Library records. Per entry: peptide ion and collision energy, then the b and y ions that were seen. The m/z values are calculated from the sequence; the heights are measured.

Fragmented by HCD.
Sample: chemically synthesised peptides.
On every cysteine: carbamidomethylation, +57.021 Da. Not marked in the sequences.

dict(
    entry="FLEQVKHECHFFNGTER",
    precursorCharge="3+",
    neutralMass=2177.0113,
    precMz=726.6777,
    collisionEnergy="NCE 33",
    ms2={1433.602: (17, "y11"), 1296.543: (22, "y10"), 1167.500: (31, "y9"), 1015.979: (13, "y16^2"), 1011.526: (8, "b8"), 1007.469: (31, "y8"), 1002.457: (3, "b16^2"), 959.437: (97, "y15^2"), 894.915: (26, "y14^2"), 887.412: (10, "b14^2"), 870.410: (91, "y7"), 830.886: (35, "y13^2"), 801.880: (3, "b12^2"), 781.352: (73, "y12^2"), 728.346: (18, "b11^2"), 723.342: (100, "y6"), 717.304: (87, "y11^2"), 654.811: (24, "b10^2"), 648.775: (11, "y10^2"), 617.329: (9, "b5"), 584.254: (23, "y9^2"), 576.274: (35, "y5"), 518.261: (15, "b4"), 504.238: (28, "y8^2"), 462.231: (18, "y4"), 390.202: (19, "b3"), 304.162: (3, "y2"), 261.160: (63, "b2"), 175.119: (34, "y1")}
)

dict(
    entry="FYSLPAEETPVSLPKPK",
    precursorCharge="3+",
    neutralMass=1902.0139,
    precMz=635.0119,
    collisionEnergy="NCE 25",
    ms2={1392.773: (1, "y13"), 1224.683: (1, "y11"), 1095.641: (2, "y10"), 966.598: (3, "y9"), 937.430: (1, "b8"), 878.480: (6, "y16^2"), 865.551: (15, "y8"), 796.948: (45, "y15^2"), 768.498: (2, "y7"), 753.432: (8, "y14^2"), 696.890: (100, "y13^2"), 669.429: (9, "y6"), 648.364: (2, "y12^2"), 612.845: (2, "y11^2"), 582.397: (2, "y5"), 511.255: (2, "b4"), 483.803: (3, "y9^2"), 469.313: (10, "y4"), 433.279: (16, "y8^2"), 398.171: (15, "b3"), 311.139: (24, "b2"), 244.166: (6, "y2")}
)

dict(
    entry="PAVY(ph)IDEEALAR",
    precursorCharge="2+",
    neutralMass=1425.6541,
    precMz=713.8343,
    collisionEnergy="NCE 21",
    ms2={1258.572: (51, "y10"), 1252.550: (28, "b11"), 1181.513: (21, "b10"), 1159.503: (85, "y9"), 1068.429: (23, "b9"), 997.391: (11, "b8"), 868.349: (12, "b7"), 803.389: (59, "y7"), 739.306: (40, "b6"), 688.362: (37, "y6"), 665.308: (49, "y11^2"), 629.789: (100, "y10^2"), 624.279: (38, "b5"), 559.320: (25, "y5"), 511.195: (39, "b4"), 430.277: (29, "y4"), 359.240: (12, "y3"), 268.166: (50, "b3"), 246.156: (26, "y2"), 175.119: (29, "y1"), 169.097: (42, "b2")}
)

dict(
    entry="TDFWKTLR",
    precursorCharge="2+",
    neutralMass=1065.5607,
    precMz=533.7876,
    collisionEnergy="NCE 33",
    ms2={965.520: (7, "y7"), 850.493: (52, "y6"), 703.425: (92, "y5"), 550.230: (4, "b4"), 517.346: (100, "y4"), 483.264: (33, "y7^2"), 425.750: (65, "y6^2"), 389.251: (52, "y3"), 364.150: (18, "b3"), 352.216: (11, "y5^2"), 288.203: (13, "y2"), 217.082: (44, "b2"), 175.119: (39, "y1")}
)

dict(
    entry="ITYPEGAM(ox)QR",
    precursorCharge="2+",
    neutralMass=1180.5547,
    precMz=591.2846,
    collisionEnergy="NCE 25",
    ms2={1068.478: (5, "y9"), 967.430: (22, "y8"), 804.367: (100, "y7"), 707.314: (8, "y6"), 578.271: (10, "y5"), 534.743: (3, "y9^2"), 484.219: (90, "y8^2"), 450.213: (1, "y3"), 402.687: (85, "y7^2"), 378.202: (2, "b3"), 215.139: (15, "b2")}
)

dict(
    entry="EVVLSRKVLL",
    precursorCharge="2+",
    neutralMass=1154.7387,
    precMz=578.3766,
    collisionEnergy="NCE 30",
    ms2={927.635: (100, "y8"), 911.567: (30, "b8"), 828.567: (81, "y7"), 812.499: (20, "b7"), 715.482: (59, "y6"), 684.404: (5, "b6"), 628.450: (8, "y5"), 513.855: (23, "y9^2"), 512.829: (38, "b9^2"), 464.321: (81, "y8^2"), 456.287: (42, "b8^2"), 414.787: (12, "y7^2"), 328.187: (34, "b3"), 245.186: (48, "y2"), 229.118: (97, "b2"), 132.102: (14, "y1")}
)